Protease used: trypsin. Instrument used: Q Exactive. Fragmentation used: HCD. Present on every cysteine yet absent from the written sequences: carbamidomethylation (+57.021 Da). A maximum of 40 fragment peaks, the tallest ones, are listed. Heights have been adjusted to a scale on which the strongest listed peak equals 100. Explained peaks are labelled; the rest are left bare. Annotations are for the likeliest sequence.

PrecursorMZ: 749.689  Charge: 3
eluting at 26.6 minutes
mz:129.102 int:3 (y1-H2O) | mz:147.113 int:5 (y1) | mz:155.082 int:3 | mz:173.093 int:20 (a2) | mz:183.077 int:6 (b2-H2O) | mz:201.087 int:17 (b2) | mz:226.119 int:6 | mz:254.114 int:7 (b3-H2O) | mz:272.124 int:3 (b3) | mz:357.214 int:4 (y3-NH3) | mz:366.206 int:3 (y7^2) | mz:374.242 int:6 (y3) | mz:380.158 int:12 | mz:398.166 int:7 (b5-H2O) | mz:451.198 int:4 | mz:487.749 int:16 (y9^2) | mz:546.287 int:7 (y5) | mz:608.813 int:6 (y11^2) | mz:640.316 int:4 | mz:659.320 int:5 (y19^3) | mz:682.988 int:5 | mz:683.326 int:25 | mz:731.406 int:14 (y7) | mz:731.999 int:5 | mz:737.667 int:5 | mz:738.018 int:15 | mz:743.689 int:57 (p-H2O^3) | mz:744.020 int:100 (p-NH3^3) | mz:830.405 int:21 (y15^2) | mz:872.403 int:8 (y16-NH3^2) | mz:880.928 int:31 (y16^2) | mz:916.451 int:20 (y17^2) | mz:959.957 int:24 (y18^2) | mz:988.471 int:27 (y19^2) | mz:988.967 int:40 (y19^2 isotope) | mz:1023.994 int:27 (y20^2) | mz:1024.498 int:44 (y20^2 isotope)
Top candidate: EAAGSATGDRDLENEGKGDQVK (99%)
Elemental formula: C89H147N29O39
Calculated mass: 2246.0411 Da
Share of listed intensity explained: 86%
Backbone bonds with an ion: 12 of 21
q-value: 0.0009
Order not fixed by the main ion series: E1-A2, G8-D11, L12-E13, N14-E15, G16-K17, G18-D19, Q20-V21